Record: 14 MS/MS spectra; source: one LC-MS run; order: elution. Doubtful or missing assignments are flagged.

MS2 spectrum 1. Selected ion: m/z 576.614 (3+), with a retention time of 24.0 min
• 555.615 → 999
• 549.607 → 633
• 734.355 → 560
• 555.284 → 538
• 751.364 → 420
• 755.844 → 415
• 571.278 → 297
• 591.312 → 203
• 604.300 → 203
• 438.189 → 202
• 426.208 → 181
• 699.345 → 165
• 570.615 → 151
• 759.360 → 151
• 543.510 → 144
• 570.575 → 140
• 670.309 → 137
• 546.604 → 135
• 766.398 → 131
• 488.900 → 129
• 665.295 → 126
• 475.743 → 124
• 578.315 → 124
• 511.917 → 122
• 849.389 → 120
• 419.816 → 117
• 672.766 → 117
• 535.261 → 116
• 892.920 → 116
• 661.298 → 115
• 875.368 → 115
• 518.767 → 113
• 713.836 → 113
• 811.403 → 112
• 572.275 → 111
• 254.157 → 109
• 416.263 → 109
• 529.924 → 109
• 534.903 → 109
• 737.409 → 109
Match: M[+15.9949]LKEW[+15.9949]EKFQEEAK
Match probability: 0.60
Peaks accounted for:
555.284 → prec-64^3
555.615 → prec-64^3 iso1
570.615 → prec-18^3
604.300 → y5
661.298 → y10-18^2
670.309 → y10^2
734.355 → y11^2
751.364 → y6
755.844 → b11^2
849.389 → b6

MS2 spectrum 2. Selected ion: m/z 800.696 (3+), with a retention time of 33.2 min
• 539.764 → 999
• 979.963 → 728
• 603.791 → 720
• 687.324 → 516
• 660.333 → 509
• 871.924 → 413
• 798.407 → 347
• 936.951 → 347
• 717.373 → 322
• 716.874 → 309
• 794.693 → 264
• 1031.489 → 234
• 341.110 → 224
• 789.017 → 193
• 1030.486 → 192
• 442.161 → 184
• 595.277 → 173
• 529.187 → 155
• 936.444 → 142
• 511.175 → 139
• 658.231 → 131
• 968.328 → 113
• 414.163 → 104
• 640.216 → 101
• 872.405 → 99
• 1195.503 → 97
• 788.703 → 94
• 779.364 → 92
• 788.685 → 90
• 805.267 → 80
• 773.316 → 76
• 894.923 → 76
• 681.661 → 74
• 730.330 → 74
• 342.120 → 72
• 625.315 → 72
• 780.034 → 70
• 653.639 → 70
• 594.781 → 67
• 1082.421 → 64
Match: N[-17.0265]GGETSEM[+15.9949]YLIQPEDSSKPYR
Match probability: 0.35
Peaks accounted for:
341.110 → b4
414.163 → a5
442.161 → b5
511.175 → b6-18
529.187 → b6
539.764 → y9^2
594.781 → y10-18^2
595.277 → y10-17^2
603.791 → y10^2
640.216 → b7-18
658.231 → b7
660.333 → y11^2
716.874 → y12^2
717.373 → y12^2 iso1
779.364 → prec-64^3
794.693 → prec-18^3
798.407 → y13^2
805.267 → b8
871.924 → y14^2
936.444 → y15^2
968.328 → b9
979.963 → y16^2
1030.486 → y17^2

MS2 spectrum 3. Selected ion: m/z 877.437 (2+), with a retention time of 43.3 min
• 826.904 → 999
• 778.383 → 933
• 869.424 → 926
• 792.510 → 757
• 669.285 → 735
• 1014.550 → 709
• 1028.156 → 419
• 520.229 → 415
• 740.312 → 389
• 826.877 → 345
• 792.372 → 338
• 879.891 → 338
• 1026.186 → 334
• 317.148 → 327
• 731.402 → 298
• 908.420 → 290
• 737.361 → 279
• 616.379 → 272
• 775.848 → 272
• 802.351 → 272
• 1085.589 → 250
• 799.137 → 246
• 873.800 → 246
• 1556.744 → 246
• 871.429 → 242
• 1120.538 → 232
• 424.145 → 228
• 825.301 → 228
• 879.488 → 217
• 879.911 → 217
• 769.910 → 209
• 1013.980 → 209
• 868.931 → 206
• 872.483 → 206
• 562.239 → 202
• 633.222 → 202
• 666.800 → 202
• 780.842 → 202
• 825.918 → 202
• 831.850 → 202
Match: TPPEEDAPSVDITNIR
Match probability: 0.85
Peaks accounted for:
616.379 → y5
669.285 → b6
731.402 → y6
740.312 → b7
778.383 → y14^2
826.904 → y15^2
868.931 → prec-17^2
1014.550 → y9
1085.589 → y10

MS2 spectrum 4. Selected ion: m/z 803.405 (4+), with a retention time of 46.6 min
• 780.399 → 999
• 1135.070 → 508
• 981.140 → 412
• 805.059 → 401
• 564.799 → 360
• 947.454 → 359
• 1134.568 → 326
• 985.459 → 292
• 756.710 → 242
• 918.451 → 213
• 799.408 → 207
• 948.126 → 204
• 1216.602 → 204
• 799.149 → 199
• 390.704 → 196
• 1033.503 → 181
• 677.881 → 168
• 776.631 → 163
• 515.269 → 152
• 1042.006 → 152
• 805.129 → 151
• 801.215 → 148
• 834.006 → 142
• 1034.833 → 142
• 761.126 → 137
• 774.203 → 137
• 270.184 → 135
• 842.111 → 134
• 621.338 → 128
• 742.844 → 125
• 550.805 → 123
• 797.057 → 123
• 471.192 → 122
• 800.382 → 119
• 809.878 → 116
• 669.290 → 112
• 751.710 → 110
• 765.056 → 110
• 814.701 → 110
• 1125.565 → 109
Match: LGVTSDDVKNVIIW[+15.9949]GNHSSTQYPDVNHAK
Match probability: 0.35
Peaks accounted for:
270.184 → b3
390.704 → y7^2
515.269 → b10^2
564.799 → b11^2
621.338 → b12^2
677.881 → b13^2
756.710 → b21^3
780.399 → y7
799.149 → prec-17^4
918.451 → y24^3
947.454 → y25^3
981.140 → y26^3
985.459 → y17^2
1033.503 → y18-17^2
1042.006 → y18^2
1125.565 → b21-18^2
1134.568 → b21^2
1135.070 → b21^2 iso1

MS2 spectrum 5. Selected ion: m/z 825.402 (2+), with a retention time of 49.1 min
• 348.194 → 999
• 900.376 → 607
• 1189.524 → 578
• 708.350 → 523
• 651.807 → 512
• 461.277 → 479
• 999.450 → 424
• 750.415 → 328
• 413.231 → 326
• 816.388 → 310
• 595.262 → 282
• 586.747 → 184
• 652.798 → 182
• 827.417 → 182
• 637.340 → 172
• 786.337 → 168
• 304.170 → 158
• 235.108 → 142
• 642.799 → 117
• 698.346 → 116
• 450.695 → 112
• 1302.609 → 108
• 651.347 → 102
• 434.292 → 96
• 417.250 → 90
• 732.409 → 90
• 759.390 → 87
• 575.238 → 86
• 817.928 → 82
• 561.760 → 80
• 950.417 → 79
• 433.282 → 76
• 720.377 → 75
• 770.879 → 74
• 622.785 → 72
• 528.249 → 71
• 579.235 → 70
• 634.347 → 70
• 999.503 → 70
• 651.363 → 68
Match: SFLIW[+3.9949]VNEEDHTR
Match probability: 0.90
Peaks accounted for:
235.108 → b2
348.194 → b3
413.231 → y3
417.250 → int(LIW[+3.9949])
433.282 → a4
450.695 → y7^2
461.277 → b4
528.249 → y4
586.747 → y9-17^2
595.262 → y9^2
642.799 → y10-18^2
651.347 → b5
651.807 → y10^2
708.350 → y11^2
732.409 → b6-18
750.415 → b6
786.337 → y6
816.388 → prec-18^2
900.376 → y7
999.450 → y8
1189.524 → y9
1302.609 → y10

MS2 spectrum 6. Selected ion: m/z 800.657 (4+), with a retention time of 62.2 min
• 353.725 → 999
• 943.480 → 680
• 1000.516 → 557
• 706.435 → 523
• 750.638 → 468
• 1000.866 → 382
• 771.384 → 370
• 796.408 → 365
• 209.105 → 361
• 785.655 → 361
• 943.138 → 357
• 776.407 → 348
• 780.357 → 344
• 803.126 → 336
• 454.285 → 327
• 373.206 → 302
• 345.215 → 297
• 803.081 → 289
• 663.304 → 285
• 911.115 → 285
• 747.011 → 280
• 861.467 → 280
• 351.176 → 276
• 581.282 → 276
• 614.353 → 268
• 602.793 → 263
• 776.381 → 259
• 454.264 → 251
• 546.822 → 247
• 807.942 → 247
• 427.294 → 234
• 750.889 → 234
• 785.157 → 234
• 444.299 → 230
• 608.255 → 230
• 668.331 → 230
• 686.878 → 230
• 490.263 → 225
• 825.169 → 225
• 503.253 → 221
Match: unassigned

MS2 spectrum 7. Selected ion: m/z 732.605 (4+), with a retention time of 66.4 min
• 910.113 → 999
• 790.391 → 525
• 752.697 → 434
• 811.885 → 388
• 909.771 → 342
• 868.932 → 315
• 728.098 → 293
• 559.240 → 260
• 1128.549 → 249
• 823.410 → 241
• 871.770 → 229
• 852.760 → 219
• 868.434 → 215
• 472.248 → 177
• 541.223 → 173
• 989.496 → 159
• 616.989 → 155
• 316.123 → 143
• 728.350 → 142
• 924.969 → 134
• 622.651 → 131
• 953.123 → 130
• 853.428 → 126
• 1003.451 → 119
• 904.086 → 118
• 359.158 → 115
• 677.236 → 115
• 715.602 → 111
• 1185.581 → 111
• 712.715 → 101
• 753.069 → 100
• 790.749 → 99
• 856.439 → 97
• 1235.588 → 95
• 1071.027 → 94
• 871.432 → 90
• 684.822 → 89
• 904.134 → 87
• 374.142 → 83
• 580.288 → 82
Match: AEDGSVIDYELIDQ[+0.9840]DARDLYDAGVKR
Match probability: 0.65
Peaks accounted for:
359.158 → int(DGSV)
541.223 → b6-18
559.240 → b6
616.989 → y16^3
728.098 → prec-18^4
728.350 → prec-17^4
752.697 → y19^3
790.391 → y20^3
811.885 → y14^2
823.410 → y21^3
868.434 → y15^2
868.932 → y15^2 iso1
871.432 → y23^3
871.770 → y23^3 iso1
909.771 → y24^3
910.113 → y24^3 iso1
924.969 → y16^2
989.496 → y17^2
1071.027 → y18^2
1128.549 → y19^2

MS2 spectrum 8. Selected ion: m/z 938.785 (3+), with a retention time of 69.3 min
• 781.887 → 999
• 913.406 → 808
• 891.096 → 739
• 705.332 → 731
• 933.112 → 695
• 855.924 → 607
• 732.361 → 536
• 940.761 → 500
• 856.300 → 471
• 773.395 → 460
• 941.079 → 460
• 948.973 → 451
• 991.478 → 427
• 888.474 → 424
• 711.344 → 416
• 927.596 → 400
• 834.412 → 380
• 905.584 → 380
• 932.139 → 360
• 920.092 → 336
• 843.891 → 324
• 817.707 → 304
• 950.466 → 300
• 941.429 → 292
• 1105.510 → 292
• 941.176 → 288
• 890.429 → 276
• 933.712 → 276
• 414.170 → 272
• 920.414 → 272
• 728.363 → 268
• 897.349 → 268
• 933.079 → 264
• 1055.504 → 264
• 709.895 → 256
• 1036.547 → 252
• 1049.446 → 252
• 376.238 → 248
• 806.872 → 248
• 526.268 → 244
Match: unassigned

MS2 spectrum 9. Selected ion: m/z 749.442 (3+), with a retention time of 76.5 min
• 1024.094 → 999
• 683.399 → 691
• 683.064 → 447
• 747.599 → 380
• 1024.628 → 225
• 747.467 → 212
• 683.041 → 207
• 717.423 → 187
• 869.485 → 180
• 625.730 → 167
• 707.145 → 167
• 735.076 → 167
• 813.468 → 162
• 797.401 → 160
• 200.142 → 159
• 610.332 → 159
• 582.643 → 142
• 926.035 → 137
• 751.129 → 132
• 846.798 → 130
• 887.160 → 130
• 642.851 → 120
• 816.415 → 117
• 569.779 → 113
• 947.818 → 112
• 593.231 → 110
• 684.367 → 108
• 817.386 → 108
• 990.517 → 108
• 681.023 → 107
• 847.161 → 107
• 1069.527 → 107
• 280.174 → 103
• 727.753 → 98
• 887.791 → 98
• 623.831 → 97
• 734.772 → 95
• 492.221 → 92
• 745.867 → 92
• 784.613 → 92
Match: AKPVLEDLRQGLLPVLES[+27.9949]LK
Match probability: 0.35
Peaks accounted for:
200.142 → b2
683.064 → y18^3
683.399 → y18^3 iso1
717.423 → b13^2
747.467 → y13^2
813.468 → y7
869.485 → y15^2
926.035 → y16^2
1024.094 → y18^2

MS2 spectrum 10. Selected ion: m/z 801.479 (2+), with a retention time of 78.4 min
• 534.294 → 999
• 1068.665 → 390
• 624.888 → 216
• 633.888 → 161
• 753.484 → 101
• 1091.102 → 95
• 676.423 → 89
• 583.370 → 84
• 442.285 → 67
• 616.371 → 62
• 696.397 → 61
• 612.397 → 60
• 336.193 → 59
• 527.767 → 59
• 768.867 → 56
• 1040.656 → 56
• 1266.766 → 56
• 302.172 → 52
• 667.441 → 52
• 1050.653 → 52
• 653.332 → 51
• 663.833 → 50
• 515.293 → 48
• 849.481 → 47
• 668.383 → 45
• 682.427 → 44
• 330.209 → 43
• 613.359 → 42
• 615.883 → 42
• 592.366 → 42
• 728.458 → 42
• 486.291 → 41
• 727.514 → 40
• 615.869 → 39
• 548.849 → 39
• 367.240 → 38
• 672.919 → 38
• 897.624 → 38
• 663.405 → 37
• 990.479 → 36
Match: LKLGEIVTTIPTIGF
Match probability: 0.70
Peaks accounted for:
302.172 → int(VTT)
336.193 → y3
534.294 → y5
583.370 → b11^2
624.888 → b12-18^2
633.888 → b12^2
753.484 → b7
849.481 → y8
1050.653 → b10-18
1068.665 → b10
1266.766 → b12

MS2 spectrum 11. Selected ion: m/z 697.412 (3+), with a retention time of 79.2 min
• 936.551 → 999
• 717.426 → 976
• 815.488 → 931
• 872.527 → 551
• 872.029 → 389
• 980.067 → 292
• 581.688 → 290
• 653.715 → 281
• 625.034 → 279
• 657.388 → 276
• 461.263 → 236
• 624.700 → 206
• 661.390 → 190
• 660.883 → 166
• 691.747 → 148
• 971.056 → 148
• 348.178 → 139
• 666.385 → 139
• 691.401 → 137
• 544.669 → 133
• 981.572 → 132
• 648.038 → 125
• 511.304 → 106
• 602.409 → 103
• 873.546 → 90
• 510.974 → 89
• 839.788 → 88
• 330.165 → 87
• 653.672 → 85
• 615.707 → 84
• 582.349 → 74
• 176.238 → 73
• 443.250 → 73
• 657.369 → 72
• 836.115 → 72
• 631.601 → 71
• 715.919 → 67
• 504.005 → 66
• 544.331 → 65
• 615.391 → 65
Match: AKPVLEDLRQGLLPVLESL
Match probability: 0.90
Peaks accounted for:
330.165 → y3-18
348.178 → y3
443.250 → y4-18
461.263 → y4
657.388 → y6
660.883 → b12^2
661.390 → b12^2 iso1
691.401 → prec-18^3
717.426 → b13^2
815.488 → b15^2
872.029 → b16^2
872.527 → b16^2 iso1
936.551 → b17^2
971.056 → b18-18^2
980.067 → b18^2

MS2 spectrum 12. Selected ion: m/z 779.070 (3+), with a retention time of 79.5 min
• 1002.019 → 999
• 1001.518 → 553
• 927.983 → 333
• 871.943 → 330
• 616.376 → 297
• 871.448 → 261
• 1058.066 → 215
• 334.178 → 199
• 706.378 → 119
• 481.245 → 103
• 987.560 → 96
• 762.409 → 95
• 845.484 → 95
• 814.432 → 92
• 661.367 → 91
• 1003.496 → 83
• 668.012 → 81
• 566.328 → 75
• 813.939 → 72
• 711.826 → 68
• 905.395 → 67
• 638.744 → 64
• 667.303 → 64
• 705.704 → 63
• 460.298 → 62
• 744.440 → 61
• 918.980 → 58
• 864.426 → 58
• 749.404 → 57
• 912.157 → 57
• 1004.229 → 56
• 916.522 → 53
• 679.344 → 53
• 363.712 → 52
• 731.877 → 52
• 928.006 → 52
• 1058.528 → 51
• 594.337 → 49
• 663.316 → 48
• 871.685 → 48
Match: GYIFIDEAHITEALTW[+15.9949]LAQK
Match probability: 0.35
Peaks accounted for:
334.178 → b3
481.245 → b4
594.337 → b5
661.367 → y5
668.012 → y17^3
749.404 → y13^2
762.409 → y6
813.939 → y14^2
871.448 → y15^2
871.943 → y15^2 iso1
918.980 → y16-18^2
927.983 → y16^2
1001.518 → y17^2
1002.019 → y17^2 iso1
1058.066 → y18^2

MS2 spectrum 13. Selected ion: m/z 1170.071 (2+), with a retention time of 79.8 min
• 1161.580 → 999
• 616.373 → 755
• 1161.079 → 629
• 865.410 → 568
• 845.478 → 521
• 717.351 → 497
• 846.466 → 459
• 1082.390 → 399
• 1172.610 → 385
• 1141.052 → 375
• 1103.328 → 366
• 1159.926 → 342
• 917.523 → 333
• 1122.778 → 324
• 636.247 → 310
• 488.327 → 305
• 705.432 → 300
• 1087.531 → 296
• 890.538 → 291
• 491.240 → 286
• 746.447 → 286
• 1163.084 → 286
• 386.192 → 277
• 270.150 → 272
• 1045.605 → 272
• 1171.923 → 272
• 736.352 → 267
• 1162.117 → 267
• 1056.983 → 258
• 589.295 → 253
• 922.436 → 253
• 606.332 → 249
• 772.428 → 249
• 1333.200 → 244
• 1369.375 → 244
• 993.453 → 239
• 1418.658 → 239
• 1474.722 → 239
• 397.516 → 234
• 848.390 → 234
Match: unidentified

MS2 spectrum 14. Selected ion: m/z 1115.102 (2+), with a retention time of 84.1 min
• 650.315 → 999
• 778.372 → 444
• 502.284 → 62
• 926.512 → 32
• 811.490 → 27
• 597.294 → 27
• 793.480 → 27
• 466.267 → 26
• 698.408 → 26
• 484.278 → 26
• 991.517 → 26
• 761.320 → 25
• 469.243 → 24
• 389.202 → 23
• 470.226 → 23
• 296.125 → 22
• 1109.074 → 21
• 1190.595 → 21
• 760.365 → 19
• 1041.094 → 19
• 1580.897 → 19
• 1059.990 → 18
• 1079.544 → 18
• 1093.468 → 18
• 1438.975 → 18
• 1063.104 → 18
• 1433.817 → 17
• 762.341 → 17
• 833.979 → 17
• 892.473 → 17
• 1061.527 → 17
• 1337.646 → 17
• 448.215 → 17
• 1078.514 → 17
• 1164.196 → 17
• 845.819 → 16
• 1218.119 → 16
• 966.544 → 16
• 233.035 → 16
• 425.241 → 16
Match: ISTSLPVLDLIDAIQPGSINY
Match probability: 0.90
Peaks accounted for:
296.125 → y2
389.202 → b4
425.241 → int(PVLD)
484.278 → b5-18
502.284 → b5
650.315 → y6
698.408 → b7
760.365 → y7-18
778.372 → y7
793.480 → b8-18
811.490 → b8
926.512 → b9
1190.595 → y11
1433.817 → b14-18

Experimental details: The sample is from Bos taurus. The study examines the gut microbiome of a herd of rewilded cattle foraging on forest plants, grasses and seaweeds, using metagenomics, metaproteomics and plant DNA sequencing. Faecal samples from one collection period were analysed by metaproteomics to see which forages are digested and how microbial functions look. Microbial cells washed off faeces with tert-butanol/Tween buffer, bead-beaten in SDS lysis buffer, cleaned by SDS-PAGE, in-gel trypsin digestion; nano-LC-MS/MS on a timsTOF Pro. Sample details: material: feces; setting: rewilded free-ranging herd, forest and coastal foraging; extract: microbial cell protein, in-gel tryptic digest. Protein digestion was performed with trypsin. Source instrument: timsTOF Pro.